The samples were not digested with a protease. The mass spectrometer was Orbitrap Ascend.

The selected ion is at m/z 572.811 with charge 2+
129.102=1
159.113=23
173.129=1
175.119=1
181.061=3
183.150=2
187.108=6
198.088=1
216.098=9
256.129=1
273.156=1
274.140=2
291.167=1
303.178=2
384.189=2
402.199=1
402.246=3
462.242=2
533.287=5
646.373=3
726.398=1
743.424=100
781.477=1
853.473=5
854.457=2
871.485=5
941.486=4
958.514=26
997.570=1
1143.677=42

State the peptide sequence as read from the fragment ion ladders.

The precursor's neutral mass is 1143.607 Da, given m/z 572.811 and charge 2+.

y series (read from the C-terminus; start 19.018, water plus a proton):
y1 175.119: +156.101 = R
y2 303.178: +128.059 = Q
y3 402.246: +99.068 = V
y4 533.287: +131.041 = M
y5 646.373: +113.086 = L/I
y6 743.424: +97.051 = P
y7 871.485: +128.061 = Q
y8 958.514: +87.029 = S
Last y -> MH+ (whole peptide): 186.10 = perhaps S + V (order unknown)

Stepping through the b ions from the N-terminus, beginning from a proton (1.007):
b2 187.108: +186.101 = perhaps S + V (order unknown)
b3 274.140: +87.032 = S
b4 402.199: +128.059 = Q

Sequence with mass gaps: {186.101}SQPLMVQR. L = Leu or Ile.

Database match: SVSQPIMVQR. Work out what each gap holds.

- SV: calculated 186.100, observed 186.101
Its calculated mass is 1143.607 Da, and the precursor gives 1143.607.

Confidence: high
Ions assigned: a2 = 159.113, y1 = 175.119, b2 = 187.108, int SQ-H2O = 198.088, int SQ = 216.098, b3-H2O = 256.129, b3 = 274.140, y2 = 303.178, b4-H2O = 384.189, b4 = 402.199, y3 = 402.246, y4 = 533.287, y5 = 646.373, y6-NH3 = 726.398, y6 = 743.424, y7-NH3 = 854.457, y7 = 871.485, y8-NH3 = 941.486, y8 = 958.514